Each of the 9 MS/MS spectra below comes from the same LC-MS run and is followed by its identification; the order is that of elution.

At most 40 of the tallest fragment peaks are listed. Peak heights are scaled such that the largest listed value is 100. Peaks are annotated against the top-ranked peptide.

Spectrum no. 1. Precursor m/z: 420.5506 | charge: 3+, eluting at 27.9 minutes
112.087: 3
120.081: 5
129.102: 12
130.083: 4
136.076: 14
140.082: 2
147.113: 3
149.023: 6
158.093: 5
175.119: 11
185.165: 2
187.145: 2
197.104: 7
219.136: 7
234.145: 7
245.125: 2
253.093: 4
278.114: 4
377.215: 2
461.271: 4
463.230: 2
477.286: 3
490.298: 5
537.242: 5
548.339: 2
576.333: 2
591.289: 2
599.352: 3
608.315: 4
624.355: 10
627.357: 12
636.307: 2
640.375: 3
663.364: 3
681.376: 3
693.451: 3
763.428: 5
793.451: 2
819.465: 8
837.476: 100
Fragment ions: y1 147.11 | y2 234.15 | y4 461.27 | b5 537.24 | b6 636.31 | y1-H2O 129.10 | a6 608.32 | imm(Y) 136.08
Best hit: VDHQGVYNLSK
How sure: 0.90
Neutral mass: 1258.630 Da; Order not shown by the fragments: V1-G5, N8-L9

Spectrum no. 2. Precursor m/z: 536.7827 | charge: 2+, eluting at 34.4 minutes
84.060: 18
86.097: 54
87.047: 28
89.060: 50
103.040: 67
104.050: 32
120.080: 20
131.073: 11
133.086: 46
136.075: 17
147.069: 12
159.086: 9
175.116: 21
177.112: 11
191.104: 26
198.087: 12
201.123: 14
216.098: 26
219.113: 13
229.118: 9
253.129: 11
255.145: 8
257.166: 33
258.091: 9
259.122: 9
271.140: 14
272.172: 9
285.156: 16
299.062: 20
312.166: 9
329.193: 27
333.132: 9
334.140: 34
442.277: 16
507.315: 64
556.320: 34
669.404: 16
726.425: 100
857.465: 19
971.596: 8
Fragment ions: y1 175.12 | y2 272.17 | y3 329.19 | y4 442.28 | y5 556.32 | y6 669.40 | y7 726.43 | y8 857.47 | b3 216.10 | y2-NH3 255.15 | y3-NH3 312.17 | b3-H2O 198.09 | GLN internal 285.16 | imm(L/I) 86.10 | imm(M) 104.05
Best hit: AGSMGLNLGPR
How sure: 0.99
Neutral mass: 1071.551 Da; Order not shown by the fragments: A1-S3

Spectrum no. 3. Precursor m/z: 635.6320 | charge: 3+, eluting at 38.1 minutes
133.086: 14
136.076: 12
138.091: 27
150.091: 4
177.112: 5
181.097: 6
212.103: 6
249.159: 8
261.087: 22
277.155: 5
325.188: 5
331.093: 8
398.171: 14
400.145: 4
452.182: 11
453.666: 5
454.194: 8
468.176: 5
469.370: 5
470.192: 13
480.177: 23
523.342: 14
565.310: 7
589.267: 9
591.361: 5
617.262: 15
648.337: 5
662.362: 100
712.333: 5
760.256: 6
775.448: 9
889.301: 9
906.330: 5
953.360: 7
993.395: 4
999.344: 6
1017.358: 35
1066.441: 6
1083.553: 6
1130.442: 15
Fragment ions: y4 565.31 | y5 662.36 | y6 775.45 | b7 760.26 | b8 889.30 | b9 1017.36 | b10 1130.44 | b9-CH4SO 953.36 | b9-H2O 999.34 | b10-CH4SO 1066.44 | PN internal 212.10 | LY-CO internal 249.16 | LY internal 277.16 | IPN internal 325.19 | imm(Y) 136.08
Best hit: SGM[Oxidation]SHEDEQLIPNLYR
How sure: 0.90
Neutral mass: 1903.874 Da; Order not shown by the fragments: S1-D7, N13-R16

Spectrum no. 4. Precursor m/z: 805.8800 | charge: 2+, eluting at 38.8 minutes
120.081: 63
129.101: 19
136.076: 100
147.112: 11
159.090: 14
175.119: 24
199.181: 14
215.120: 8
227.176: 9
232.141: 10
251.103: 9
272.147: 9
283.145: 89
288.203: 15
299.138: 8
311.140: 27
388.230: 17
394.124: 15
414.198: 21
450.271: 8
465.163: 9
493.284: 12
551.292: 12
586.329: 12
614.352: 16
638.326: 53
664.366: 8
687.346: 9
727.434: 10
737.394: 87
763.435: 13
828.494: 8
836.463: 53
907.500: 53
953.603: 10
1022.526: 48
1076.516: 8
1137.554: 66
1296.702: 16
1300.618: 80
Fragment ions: y1 175.12 | y2 232.14 | y4 388.23 | y5 551.29 | y6 638.33 | y7 737.39 | y8 836.46 | y9 907.50 | y10 1022.53 | y11 1137.55 | y12 1300.62 | b2 311.14 | a2 283.15 | SY internal 251.10 | YDD internal 394.12 | YDDA internal 465.16 | imm(F) 120.08 | imm(Y) 136.08
Best hit: FYYDDAVVSYGVGR
How sure: 0.99
Neutral mass: 1609.745 Da; Order not shown by the fragments: F1-Y2, G11-V12

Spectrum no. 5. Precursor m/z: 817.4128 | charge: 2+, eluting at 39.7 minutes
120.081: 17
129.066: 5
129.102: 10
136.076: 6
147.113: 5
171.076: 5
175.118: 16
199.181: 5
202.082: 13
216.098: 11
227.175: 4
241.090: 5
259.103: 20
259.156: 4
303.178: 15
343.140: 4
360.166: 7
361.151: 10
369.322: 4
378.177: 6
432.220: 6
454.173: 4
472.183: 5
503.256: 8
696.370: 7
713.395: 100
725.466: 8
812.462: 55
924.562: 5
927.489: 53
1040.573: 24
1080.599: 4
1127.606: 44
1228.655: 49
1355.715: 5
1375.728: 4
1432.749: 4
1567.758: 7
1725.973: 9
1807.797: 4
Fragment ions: y1 175.12 | y2 303.18 | y3 432.22 | y4 503.26 | y6 713.40 | y7 812.46 | y8 927.49 | y9 1040.57 | y10 1127.61 | y11 1228.66 | y12 1375.73 | y13 1432.75 | b2 202.08 | b3 259.10 | y6-NH3 696.37 | b3-H2O 241.09 | imm(F) 120.08
Best hit: SNGFTSLDVPIAEQR
How sure: 0.99
Neutral mass: 1632.811 Da; Order not shown by the fragments: S1-N2, P10-I11

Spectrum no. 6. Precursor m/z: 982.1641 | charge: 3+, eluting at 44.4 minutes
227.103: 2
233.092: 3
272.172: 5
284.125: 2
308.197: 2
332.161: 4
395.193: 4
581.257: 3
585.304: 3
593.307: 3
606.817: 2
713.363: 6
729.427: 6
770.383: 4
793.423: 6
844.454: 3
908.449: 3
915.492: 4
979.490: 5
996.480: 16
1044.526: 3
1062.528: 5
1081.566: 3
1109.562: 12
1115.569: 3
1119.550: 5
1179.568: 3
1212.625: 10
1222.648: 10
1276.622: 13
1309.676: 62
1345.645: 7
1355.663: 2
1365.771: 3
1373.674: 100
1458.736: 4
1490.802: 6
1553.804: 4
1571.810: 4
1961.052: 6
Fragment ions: y5 593.31 | y7 793.42 | y8 908.45 | y9 979.49 | y11 1179.57 | y12 1276.62 | y13 1373.67 | b10 1062.53 | b11 1119.55 | b13 1345.65 | b14 1458.74 | b15 1571.81 | y7-CH4SO 729.43 | y8-CH4SO 844.45 | y9-CH4SO 915.49 | y11-CH4SO 1115.57 | y12-CH4SO 1212.63 | y13-CH4SO 1309.68 | y13-H2O 1355.66 | b2-H2O 233.09 | b3-H2O 332.16 | b10-H2O 1044.53 | b15-H2O 1553.80 | PE internal 227.10 | GPE internal 284.13 | PPI internal 308.20 | PPAE internal 395.19 | PPAEAD internal 581.26 | PPIGGY internal 585.30
Best hit: YSVPPIGGYQGPELLPPAEADSIASM[Oxidation]LR
How sure: 0.90
Neutral mass: 2943.470 Da; Order not shown by the fragments: Y1-Q10, P12-E13, A18-E19, S22-I23, A24-R28

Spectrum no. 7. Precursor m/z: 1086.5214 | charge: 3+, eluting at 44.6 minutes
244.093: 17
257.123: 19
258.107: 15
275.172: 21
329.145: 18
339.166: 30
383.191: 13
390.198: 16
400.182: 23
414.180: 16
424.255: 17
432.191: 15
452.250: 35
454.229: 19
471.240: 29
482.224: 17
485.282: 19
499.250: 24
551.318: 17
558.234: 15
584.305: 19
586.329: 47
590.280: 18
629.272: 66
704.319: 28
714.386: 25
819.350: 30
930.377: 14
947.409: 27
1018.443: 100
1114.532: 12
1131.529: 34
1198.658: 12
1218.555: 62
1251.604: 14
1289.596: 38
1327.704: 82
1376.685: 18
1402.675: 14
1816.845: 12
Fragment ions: y3 275.17 | y4 390.20 | y6 590.28 | y7 704.32 | y8 819.35 | y9 947.41 | y10 1018.44 | y11 1131.53 | y12 1218.56 | y13 1289.60 | y14 1402.68 | y25++ 1251.60 | b4 400.18 | b5 499.25 | y9-NH3 930.38 | b5-NH3 482.22 | QD internal 244.09 | QE internal 258.11 | VDN internal 329.15
Best hit: AVDNVQEGLEEAGKTAQDLASIAQDNAEDAGK
How sure: 0.90
Neutral mass: 3256.542 Da; Order not shown by the fragments: A1-N4, Q6-E7, G8-D18, A27-E28, A30-K32

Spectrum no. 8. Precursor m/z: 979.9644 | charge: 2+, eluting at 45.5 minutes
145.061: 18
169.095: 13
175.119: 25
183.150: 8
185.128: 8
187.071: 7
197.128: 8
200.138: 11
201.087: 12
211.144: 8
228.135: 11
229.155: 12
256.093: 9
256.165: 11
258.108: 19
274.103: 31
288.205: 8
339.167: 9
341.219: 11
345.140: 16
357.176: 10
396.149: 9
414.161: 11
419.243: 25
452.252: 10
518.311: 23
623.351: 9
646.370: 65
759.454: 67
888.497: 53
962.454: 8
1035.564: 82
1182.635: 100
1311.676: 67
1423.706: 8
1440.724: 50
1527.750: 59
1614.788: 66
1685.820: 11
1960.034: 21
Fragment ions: y1 175.12 | y2 288.21 | y3 419.24 | y4 518.31 | y6 646.37 | y7 759.45 | y8 888.50 | y9 1035.56 | y10 1182.64 | y11 1311.68 | y12 1440.72 | y13 1527.75 | y14 1614.79 | y15 1685.82 | b2 145.06 | b3 274.10 | b4 345.14 | b3-H2O 256.09 | b5-H2O 414.16 | GE internal 187.07 | EA internal 201.09 | GAV internal 228.14 | GEA internal 258.11 | LGAV internal 341.22
Best hit: SGEASSEEFFELGAVMLR
How sure: 0.99
Neutral mass: 1957.914 Da; Order not shown by the fragments: S1-G2, G13-A14

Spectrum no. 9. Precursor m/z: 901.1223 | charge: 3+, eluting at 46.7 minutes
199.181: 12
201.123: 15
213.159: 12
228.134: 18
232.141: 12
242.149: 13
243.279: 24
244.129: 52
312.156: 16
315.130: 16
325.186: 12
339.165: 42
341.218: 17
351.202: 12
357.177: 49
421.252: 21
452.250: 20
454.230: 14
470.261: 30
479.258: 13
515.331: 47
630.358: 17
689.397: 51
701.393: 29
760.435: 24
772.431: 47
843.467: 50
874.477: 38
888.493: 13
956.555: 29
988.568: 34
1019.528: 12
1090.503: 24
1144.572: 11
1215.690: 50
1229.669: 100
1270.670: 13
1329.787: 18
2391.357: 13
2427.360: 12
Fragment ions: y2 232.14 | y5 515.33 | y6 630.36 | y7 701.39 | y7++ 351.20 | y8 772.43 | y9 843.47 | y10 956.56 | y13 1270.67 | b2 213.16 | b6 689.40 | b10 1090.50 | y10-NH3++ 470.26 | NEA internal 315.13 | PIN internal 325.19 | INE-H2O internal 339.17 | GILG internal 341.22 | INE internal 357.18 | PINE internal 454.23
Best hit: VLIEAYDNGDMPINEALAAADGILGR
How sure: 0.90
Neutral mass: 2700.345 Da; Order not shown by the fragments: V1-L2, I3-Y6, D7-D10, M11-I13, N14-A16, G22-L24, G25-R26

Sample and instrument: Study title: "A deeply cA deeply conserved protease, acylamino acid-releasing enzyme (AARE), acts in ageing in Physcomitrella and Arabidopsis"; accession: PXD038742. Protonema extracts; anti-GFP (GFP-Trap) immunoprecipitation of Citrine-tagged AARE; SDS-PAGE band excision or on-bead trypsin digestion, C18 StageTips; nanoLC-MS/MS on Orbitrap Q Exactive Plus; Mascot and MaxQuant label-free quantification. The sample: organism: Physcomitrella patens. Protein cleavage by trypsin.